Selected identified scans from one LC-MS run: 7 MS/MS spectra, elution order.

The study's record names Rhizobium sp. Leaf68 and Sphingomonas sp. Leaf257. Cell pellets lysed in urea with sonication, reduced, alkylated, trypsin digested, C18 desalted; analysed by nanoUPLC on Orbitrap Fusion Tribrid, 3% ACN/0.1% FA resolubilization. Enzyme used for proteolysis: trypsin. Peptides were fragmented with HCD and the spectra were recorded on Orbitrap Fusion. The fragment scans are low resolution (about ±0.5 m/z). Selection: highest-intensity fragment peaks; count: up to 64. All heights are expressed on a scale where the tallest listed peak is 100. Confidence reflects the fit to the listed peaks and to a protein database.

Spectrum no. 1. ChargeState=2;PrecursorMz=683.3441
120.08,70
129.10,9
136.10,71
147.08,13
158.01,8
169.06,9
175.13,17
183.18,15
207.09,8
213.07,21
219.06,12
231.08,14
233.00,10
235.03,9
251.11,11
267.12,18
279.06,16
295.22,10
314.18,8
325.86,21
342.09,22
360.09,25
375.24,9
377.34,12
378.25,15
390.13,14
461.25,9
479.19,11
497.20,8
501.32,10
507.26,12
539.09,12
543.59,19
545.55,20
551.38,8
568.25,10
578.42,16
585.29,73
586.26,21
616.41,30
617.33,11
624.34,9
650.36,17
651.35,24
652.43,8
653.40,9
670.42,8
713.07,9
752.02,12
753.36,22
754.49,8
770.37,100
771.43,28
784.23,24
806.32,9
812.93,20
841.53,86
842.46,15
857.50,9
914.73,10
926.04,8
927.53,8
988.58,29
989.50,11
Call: ETFFAGQPLAER, probability 99%
PTMs: none
Cleavages seen: 8 of 11
Neutral mass: 1364.674 Da
Fragment annotation:
120.08,70 "F immonium"
129.10,9 "unassigned"
136.10,71 "unassigned"
147.08,13 "unassigned"
158.01,8 "unassigned"
169.06,9 "unassigned"
175.13,17 "y1+"
183.18,15 "unassigned"
207.09,8 "unassigned"
213.07,21 "b2-H2O+"
219.06,12 "unassigned"
231.08,14 "b2+"
233.00,10 "unassigned"
235.03,9 "unassigned"
251.11,11 "unassigned"
267.12,18 "unassigned"
279.06,16 "unassigned"
295.22,10 "unassigned"
314.18,8 "unassigned"
325.86,21 "unassigned"
342.09,22 "unassigned"
360.09,25 "b3-H2O+"
375.24,9 "y3+"
377.34,12 "unassigned"
378.25,15 "b3+"
390.13,14 "unassigned"
461.25,9 "unassigned"
479.19,11 "unassigned"
497.20,8 "a4+"
501.32,10 "unassigned"
507.26,12 "b4-H2O+"
539.09,12 "unassigned"
543.59,19 "unassigned"
545.55,20 "unassigned"
551.38,8 "unassigned"
568.25,10 "unassigned"
578.42,16 "b5-H2O+"
585.29,73 "y5+"
586.26,21 "y5+ isotope"
616.41,30 "unassigned"
617.33,11 "unassigned"
624.34,9 "unassigned"
650.36,17 "unassigned"
651.35,24 "unassigned"
652.43,8 "unassigned"
653.40,9 "b6+"
670.42,8 "unassigned"
713.07,9 "unassigned"
752.02,12 "unassigned"
753.36,22 "unassigned"
754.49,8 "unassigned"
770.37,100 "y7+"
771.43,28 "y7+ isotope"
784.23,24 "unassigned"
806.32,9 "unassigned"
812.93,20 "unassigned"
841.53,86 "y8+"
842.46,15 "y8+ isotope"
857.50,9 "unassigned"
914.73,10 "unassigned"
926.04,8 "unassigned"
927.53,8 "unassigned"
988.58,29 "y9+"
989.50,11 "y9+ isotope"

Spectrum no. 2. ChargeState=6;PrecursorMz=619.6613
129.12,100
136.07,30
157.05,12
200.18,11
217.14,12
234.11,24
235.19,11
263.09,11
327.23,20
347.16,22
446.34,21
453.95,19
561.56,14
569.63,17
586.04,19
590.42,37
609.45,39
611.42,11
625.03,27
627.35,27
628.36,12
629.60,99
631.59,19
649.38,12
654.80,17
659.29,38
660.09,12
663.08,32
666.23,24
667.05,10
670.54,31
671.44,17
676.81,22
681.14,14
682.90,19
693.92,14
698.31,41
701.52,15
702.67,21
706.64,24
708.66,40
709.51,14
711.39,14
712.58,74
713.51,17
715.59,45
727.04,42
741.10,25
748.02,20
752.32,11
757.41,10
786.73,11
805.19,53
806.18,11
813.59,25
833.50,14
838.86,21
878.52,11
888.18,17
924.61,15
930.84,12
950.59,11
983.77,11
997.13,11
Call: GVARDEVERGQVLAKPGSITPHTDFQSEVYVLSK, probability 90%
PTMs: none
Cleavages seen: 8 of 33
Protein: Elongation factor Tu (tuf, A0A147J9N6)
Neutral mass: 3711.924 Da
Fragment annotation:
129.12,100 "a2+ or y1-H2O+"
136.07,30 "Y immonium"
157.05,12 "b2+"
200.18,11 "a3+"
217.14,12 "y2-NH3+"
234.11,24 "y2+"
235.19,11 "unassigned"
263.09,11 "unassigned"
327.23,20 "unassigned"
347.16,22 "y3+"
446.34,21 "y4+"
453.95,19 "unassigned"
561.56,14 "unassigned"
569.63,17 "unassigned"
586.04,19 "unassigned"
590.42,37 "unassigned"
609.45,39 "y5+"
611.42,11 "unassigned"
625.03,27 "unassigned"
627.35,27 "unassigned"
628.36,12 "unassigned"
629.60,99 "unassigned"
631.59,19 "unassigned"
649.38,12 "unassigned"
654.80,17 "unassigned"
659.29,38 "unassigned"
660.09,12 "unassigned"
663.08,32 "unassigned"
666.23,24 "unassigned"
667.05,10 "unassigned"
670.54,31 "unassigned"
671.44,17 "unassigned"
676.81,22 "unassigned"
681.14,14 "unassigned"
682.90,19 "unassigned"
693.92,14 "unassigned"
698.31,41 "unassigned"
701.52,15 "unassigned"
702.67,21 "y19+++"
706.64,24 "unassigned"
708.66,40 "y6+ or y12++"
709.51,14 "unassigned"
711.39,14 "unassigned"
712.58,74 "unassigned"
713.51,17 "unassigned"
715.59,45 "unassigned"
727.04,42 "unassigned"
741.10,25 "b14++"
748.02,20 "unassigned"
752.32,11 "unassigned"
757.41,10 "unassigned"
786.73,11 "unassigned"
805.19,53 "b15++"
806.18,11 "unassigned"
813.59,25 "unassigned"
833.50,14 "unassigned"
838.86,21 "unassigned"
878.52,11 "unassigned"
888.18,17 "unassigned"
924.61,15 "y8+"
930.84,12 "unassigned"
950.59,11 "unassigned"
983.77,11 "unassigned"
997.13,11 "unassigned"

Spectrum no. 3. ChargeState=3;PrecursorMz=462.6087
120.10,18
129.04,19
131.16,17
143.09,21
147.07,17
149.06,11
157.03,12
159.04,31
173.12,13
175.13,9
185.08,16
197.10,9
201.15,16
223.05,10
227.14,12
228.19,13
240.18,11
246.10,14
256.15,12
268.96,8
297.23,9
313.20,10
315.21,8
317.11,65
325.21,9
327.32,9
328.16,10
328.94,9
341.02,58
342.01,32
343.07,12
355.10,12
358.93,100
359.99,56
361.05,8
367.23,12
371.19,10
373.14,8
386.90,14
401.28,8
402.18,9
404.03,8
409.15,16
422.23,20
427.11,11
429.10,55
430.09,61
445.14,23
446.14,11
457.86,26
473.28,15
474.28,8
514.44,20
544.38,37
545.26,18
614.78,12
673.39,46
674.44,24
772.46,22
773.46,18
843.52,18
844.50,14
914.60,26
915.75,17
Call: TGSLIAAVEALRGK, probability 99%
PTMs: none
Cleavages seen: 11 of 13
Protein: Phospholipase D (N4G62_06440, A0ABU5LPM4)
Neutral mass: 1384.804 Da
Fragment annotation:
120.10,18 "unassigned"
129.04,19 "unassigned"
131.16,17 "a2+"
143.09,21 "unassigned"
147.07,17 "y1+"
149.06,11 "unassigned"
157.03,12 "unassigned"
159.04,31 "b2+"
173.12,13 "unassigned"
175.13,9 "unassigned"
185.08,16 "unassigned"
197.10,9 "unassigned"
201.15,16 "unassigned"
223.05,10 "unassigned"
227.14,12 "unassigned"
228.19,13 "unassigned"
240.18,11 "unassigned"
246.10,14 "b3+"
256.15,12 "unassigned"
268.96,8 "unassigned"
297.23,9 "unassigned"
313.20,10 "unassigned"
315.21,8 "unassigned"
317.11,65 "unassigned"
325.21,9 "unassigned"
327.32,9 "unassigned"
328.16,10 "unassigned"
328.94,9 "unassigned"
341.02,58 "unassigned"
342.01,32 "unassigned"
343.07,12 "unassigned"
355.10,12 "unassigned"
358.93,100 "unassigned"
359.99,56 "unassigned"
361.05,8 "unassigned"
367.23,12 "unassigned"
371.19,10 "unassigned"
373.14,8 "unassigned"
386.90,14 "y7++"
401.28,8 "unassigned"
402.18,9 "unassigned"
404.03,8 "unassigned"
409.15,16 "unassigned"
422.23,20 "y8++ or b9++"
427.11,11 "unassigned"
429.10,55 "y13+++"
430.09,61 "unassigned"
445.14,23 "unassigned"
446.14,11 "unassigned"
457.86,26 "unassigned"
473.28,15 "y4+"
474.28,8 "unassigned"
514.44,20 "y10++"
544.38,37 "y5+"
545.26,18 "y5+ isotope"
614.78,12 "unassigned"
673.39,46 "y6+"
674.44,24 "y6+ isotope"
772.46,22 "y7+"
773.46,18 "unassigned"
843.52,18 "y8+"
844.50,14 "unassigned"
914.60,26 "y9+"
915.75,17 "y9+ isotope"

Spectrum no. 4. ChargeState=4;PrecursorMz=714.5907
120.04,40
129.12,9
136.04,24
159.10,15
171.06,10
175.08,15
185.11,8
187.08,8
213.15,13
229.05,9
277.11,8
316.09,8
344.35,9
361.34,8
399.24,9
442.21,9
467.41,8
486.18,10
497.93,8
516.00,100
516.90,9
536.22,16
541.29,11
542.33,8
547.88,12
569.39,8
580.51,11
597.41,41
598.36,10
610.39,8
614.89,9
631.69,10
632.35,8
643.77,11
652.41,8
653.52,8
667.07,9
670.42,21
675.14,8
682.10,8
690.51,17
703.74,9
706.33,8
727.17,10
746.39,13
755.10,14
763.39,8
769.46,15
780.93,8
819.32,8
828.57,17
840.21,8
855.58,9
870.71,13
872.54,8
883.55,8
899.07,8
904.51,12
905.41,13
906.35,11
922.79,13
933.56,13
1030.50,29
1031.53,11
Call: VGEDYYIATSTFEWYPGVQIHHSR, probability 99%
PTMs: none
Cleavages seen: 12 of 23
Neutral mass: 2854.334 Da
Fragment annotation:
120.04,40 "F immonium"
129.12,9 "a2+"
136.04,24 "Y immonium"
159.10,15 "W immonium"
171.06,10 "unassigned"
175.08,15 "y1+"
185.11,8 "unassigned"
187.08,8 "unassigned"
213.15,13 "unassigned"
229.05,9 "unassigned"
277.11,8 "unassigned"
316.09,8 "unassigned"
344.35,9 "unassigned"
361.34,8 "unassigned"
399.24,9 "y3+"
442.21,9 "unassigned"
467.41,8 "y8++"
486.18,10 "unassigned"
497.93,8 "unassigned"
516.00,100 "y9++"
516.90,9 "unassigned"
536.22,16 "y4+"
541.29,11 "unassigned"
542.33,8 "unassigned"
547.88,12 "unassigned"
569.39,8 "unassigned"
580.51,11 "unassigned"
597.41,41 "y10++"
598.36,10 "unassigned"
610.39,8 "unassigned"
614.89,9 "unassigned"
631.69,10 "unassigned"
632.35,8 "y5-NH3+"
643.77,11 "unassigned"
652.41,8 "unassigned"
653.52,8 "unassigned"
667.07,9 "unassigned"
670.42,21 "unassigned"
675.14,8 "unassigned"
682.10,8 "unassigned"
690.51,17 "y11++"
703.74,9 "unassigned"
706.33,8 "unassigned"
727.17,10 "b6+"
746.39,13 "unassigned"
755.10,14 "y12++"
763.39,8 "unassigned"
769.46,15 "unassigned"
780.93,8 "unassigned"
819.32,8 "y20+++ or y13-H2O++"
828.57,17 "y13++"
840.21,8 "b7+"
855.58,9 "unassigned"
870.71,13 "unassigned"
872.54,8 "unassigned"
883.55,8 "unassigned"
899.07,8 "unassigned"
904.51,12 "b15-H2O++"
905.41,13 "unassigned"
906.35,11 "unassigned"
922.79,13 "y15++"
933.56,13 "y8+"
1030.50,29 "y9+"
1031.53,11 "y9+ isotope"

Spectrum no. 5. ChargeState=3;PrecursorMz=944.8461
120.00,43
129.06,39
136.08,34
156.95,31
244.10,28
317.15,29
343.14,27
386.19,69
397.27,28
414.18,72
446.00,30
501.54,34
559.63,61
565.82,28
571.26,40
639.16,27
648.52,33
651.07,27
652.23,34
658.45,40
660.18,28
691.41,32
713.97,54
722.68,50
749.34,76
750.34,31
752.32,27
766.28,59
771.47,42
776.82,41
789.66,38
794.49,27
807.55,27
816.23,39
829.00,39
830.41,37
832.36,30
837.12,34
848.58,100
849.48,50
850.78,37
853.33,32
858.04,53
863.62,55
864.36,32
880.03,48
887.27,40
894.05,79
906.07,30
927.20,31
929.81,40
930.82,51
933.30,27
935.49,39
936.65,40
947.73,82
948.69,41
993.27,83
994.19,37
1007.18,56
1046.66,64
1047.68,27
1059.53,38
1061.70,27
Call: DKGIPVAIGHAADNLGDAAVVVTSTAITR, probability 90%
PTMs: none
Cleavages seen: 9 of 28
Protein: UDP-N-acetylmuramate--L-alanine ligase (murC, A0ABU5LRW0)
Neutral mass: 2831.516 Da
Fragment annotation:
120.00,43 "unassigned"
129.06,39 "unassigned"
136.08,34 "unassigned"
156.95,31 "unassigned"
244.10,28 "b2+"
317.15,29 "unassigned"
343.14,27 "unassigned"
386.19,69 "unassigned"
397.27,28 "b4-NH3+"
414.18,72 "b4+"
446.00,30 "unassigned"
501.54,34 "unassigned"
559.63,61 "unassigned"
565.82,28 "b12++"
571.26,40 "unassigned"
639.16,27 "unassigned"
648.52,33 "y6+"
651.07,27 "unassigned"
652.23,34 "unassigned"
658.45,40 "unassigned"
660.18,28 "unassigned"
691.41,32 "unassigned"
713.97,54 "unassigned"
722.68,50 "unassigned"
749.34,76 "y7+"
750.34,31 "y7+ isotope"
752.32,27 "unassigned"
766.28,59 "unassigned"
771.47,42 "unassigned"
776.82,41 "unassigned"
789.66,38 "unassigned"
794.49,27 "b8+ or y16++"
807.55,27 "y25+++"
816.23,39 "unassigned"
829.00,39 "unassigned"
830.41,37 "unassigned"
832.36,30 "unassigned"
837.12,34 "unassigned"
848.58,100 "y8+"
849.48,50 "y8+ isotope"
850.78,37 "unassigned"
853.33,32 "unassigned"
858.04,53 "unassigned"
863.62,55 "unassigned"
864.36,32 "unassigned"
880.03,48 "unassigned"
887.27,40 "unassigned"
894.05,79 "b19++"
906.07,30 "unassigned"
927.20,31 "unassigned"
929.81,40 "unassigned"
930.82,51 "unassigned"
933.30,27 "unassigned"
935.49,39 "unassigned"
936.65,40 "unassigned"
947.73,82 "y9+"
948.69,41 "y9+ isotope"
993.27,83 "b21++"
994.19,37 "unassigned"
1007.18,56 "unassigned"
1046.66,64 "y10+"
1047.68,27 "y10+ isotope"
1059.53,38 "b11+"
1061.70,27 "unassigned"

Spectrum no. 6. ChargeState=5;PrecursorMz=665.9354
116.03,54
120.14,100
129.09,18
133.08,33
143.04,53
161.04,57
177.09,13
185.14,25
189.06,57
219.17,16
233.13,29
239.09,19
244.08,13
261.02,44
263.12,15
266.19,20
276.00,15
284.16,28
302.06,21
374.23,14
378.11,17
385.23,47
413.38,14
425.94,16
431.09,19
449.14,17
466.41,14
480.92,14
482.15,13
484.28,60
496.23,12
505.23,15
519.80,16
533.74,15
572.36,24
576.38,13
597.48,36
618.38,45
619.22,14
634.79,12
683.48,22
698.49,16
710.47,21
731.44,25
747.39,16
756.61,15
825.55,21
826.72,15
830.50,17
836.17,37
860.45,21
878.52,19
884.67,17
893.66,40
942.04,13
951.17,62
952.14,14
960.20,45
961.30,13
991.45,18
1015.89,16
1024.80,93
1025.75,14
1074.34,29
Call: STMELGGHGPVLVFDDC(cam)DLDKTLDLLVTHK, probability 99%
PTMs: carbamidomethylation on C17
Cleavages seen: 14 of 29
Protein: NAD-dependent succinate-semialdehyde dehydrogenase (N4G62_06415, A0ABU5LP03)
Neutral mass: 3324.641 Da
Fragment annotation:
116.03,54 "unassigned"
120.14,100 "F immonium"
129.09,18 "y1-H2O+"
133.08,33 "unassigned"
143.04,53 "unassigned"
161.04,57 "a2+"
177.09,13 "unassigned"
185.14,25 "unassigned"
189.06,57 "b2+"
219.17,16 "unassigned"
233.13,29 "unassigned"
239.09,19 "unassigned"
244.08,13 "unassigned"
261.02,44 "unassigned"
263.12,15 "unassigned"
266.19,20 "y2-H2O+"
276.00,15 "unassigned"
284.16,28 "y2+"
302.06,21 "unassigned"
374.23,14 "unassigned"
378.11,17 "unassigned"
385.23,47 "y3+"
413.38,14 "y7++"
425.94,16 "unassigned"
431.09,19 "unassigned"
449.14,17 "b4+"
466.41,14 "unassigned"
480.92,14 "unassigned"
482.15,13 "unassigned"
484.28,60 "y4+"
496.23,12 "unassigned"
505.23,15 "unassigned"
519.80,16 "unassigned"
533.74,15 "b11++"
572.36,24 "unassigned"
576.38,13 "unassigned"
597.48,36 "y5+"
618.38,45 "unassigned"
619.22,14 "unassigned"
634.79,12 "unassigned"
683.48,22 "unassigned"
698.49,16 "y12++"
710.47,21 "y6+"
731.44,25 "unassigned"
747.39,16 "unassigned"
756.61,15 "unassigned"
825.55,21 "y7+"
826.72,15 "unassigned"
830.50,17 "unassigned"
836.17,37 "y14++"
860.45,21 "unassigned"
878.52,19 "unassigned"
884.67,17 "unassigned"
893.66,40 "y15++"
942.04,13 "unassigned"
951.17,62 "y16++"
952.14,14 "unassigned"
960.20,45 "y26+++"
961.30,13 "unassigned"
991.45,18 "unassigned"
1015.89,16 "unassigned"
1024.80,93 "y17++"
1025.75,14 "unassigned"
1074.34,29 "y18++ or y29-H2O+++"

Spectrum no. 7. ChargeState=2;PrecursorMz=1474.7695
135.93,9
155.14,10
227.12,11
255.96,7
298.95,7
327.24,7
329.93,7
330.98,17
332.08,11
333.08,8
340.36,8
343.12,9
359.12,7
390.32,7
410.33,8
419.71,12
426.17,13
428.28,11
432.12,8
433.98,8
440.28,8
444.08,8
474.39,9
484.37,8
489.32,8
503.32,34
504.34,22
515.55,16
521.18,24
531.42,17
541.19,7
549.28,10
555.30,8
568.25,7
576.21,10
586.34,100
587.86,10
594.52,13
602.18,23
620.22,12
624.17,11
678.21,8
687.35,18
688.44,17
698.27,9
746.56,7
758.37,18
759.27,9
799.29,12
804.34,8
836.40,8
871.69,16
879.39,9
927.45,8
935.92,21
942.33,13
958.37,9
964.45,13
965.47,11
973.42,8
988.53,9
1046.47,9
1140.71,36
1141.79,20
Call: VTSGGFAPSMGAPIAMAYVPTALATPGTALK, probability 90%
PTMs: none
Cleavages seen: 12 of 30
Neutral mass: 2947.524 Da
Fragment annotation:
135.93,9 "Y immonium"
155.14,10 "unassigned"
227.12,11 "unassigned"
255.96,7 "unassigned"
298.95,7 "unassigned"
327.24,7 "b4-H2O+"
329.93,7 "unassigned"
330.98,17 "y3+"
332.08,11 "unassigned"
333.08,8 "unassigned"
340.36,8 "unassigned"
343.12,9 "unassigned"
359.12,7 "unassigned"
390.32,7 "unassigned"
410.33,8 "unassigned"
419.71,12 "unassigned"
426.17,13 "unassigned"
428.28,11 "unassigned"
432.12,8 "y4+"
433.98,8 "unassigned"
440.28,8 "unassigned"
444.08,8 "unassigned"
474.39,9 "unassigned"
484.37,8 "unassigned"
489.32,8 "y5+"
503.32,34 "unassigned"
504.34,22 "unassigned"
515.55,16 "unassigned"
521.18,24 "a6+"
531.42,17 "unassigned"
541.19,7 "unassigned"
549.28,10 "b6+"
555.30,8 "unassigned"
568.25,7 "y6-H2O+"
576.21,10 "unassigned"
586.34,100 "y6+"
587.86,10 "unassigned"
594.52,13 "unassigned"
602.18,23 "b7-H2O+"
620.22,12 "b7+"
624.17,11 "unassigned"
678.21,8 "unassigned"
687.35,18 "y7+"
688.44,17 "unassigned"
698.27,9 "unassigned"
746.56,7 "unassigned"
758.37,18 "y8+"
759.27,9 "y8+ isotope"
799.29,12 "unassigned"
804.34,8 "b9+"
836.40,8 "unassigned"
871.69,16 "y9+"
879.39,9 "unassigned"
927.45,8 "unassigned"
935.92,21 "unassigned"
942.33,13 "y10+"
958.37,9 "unassigned"
964.45,13 "a11+"
965.47,11 "unassigned"
973.42,8 "unassigned"
988.53,9 "unassigned"
1046.47,9 "unassigned"
1140.71,36 "y12+"
1141.79,20 "y12+ isotope"